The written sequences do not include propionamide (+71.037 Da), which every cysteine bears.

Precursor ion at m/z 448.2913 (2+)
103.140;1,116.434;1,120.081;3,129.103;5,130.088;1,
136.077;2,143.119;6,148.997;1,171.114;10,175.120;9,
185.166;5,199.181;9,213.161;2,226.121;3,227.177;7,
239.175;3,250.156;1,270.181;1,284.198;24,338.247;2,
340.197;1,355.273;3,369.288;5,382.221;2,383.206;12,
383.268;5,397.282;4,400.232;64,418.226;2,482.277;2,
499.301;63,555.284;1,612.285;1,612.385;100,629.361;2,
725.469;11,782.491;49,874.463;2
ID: LGIIVPQR (99%)
Modified residues: none
Formula: C41H74N12O10
Calculated monoisotopic mass: 894.5651 Da
Error: +3.3 ppm
Explained intensity: 93%
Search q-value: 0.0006
Protein: Uncharacterized protein (SAMN02745219_01085, A0A1M6E0V1)
Protein positions: 431-438
Residues whose order the peaks leave open: P6-Q7
Fragment annotation:
612.385  y5
400.232  y3
499.301  y4
782.491  y7
284.198  b3
383.206  y3-NH3
725.469  y6
171.114  b2
199.181  II-CO internal
175.120  y1
227.177  II internal
143.119  a2
369.288  a4
383.268  GIIV internal
185.166  IV-CO internal
397.282  b4
226.121  PQ internal
482.277  y4-NH3
213.161  IV internal
382.221  y3-H2O
250.156  y4^2

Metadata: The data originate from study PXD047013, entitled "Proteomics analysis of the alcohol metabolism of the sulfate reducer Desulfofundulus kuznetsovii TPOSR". Source species: Desulfofundulus sp. TPOSR. The sample: strain: TPOSR (DSM 110707); genome: GCF_011393055.1; material: cells; treatment: lactate (20 mM) as electron donor; time: mid-exponential phase. Digest: trypsin. Spectra from Orbitrap Exploris 480, fragmentation method HCD.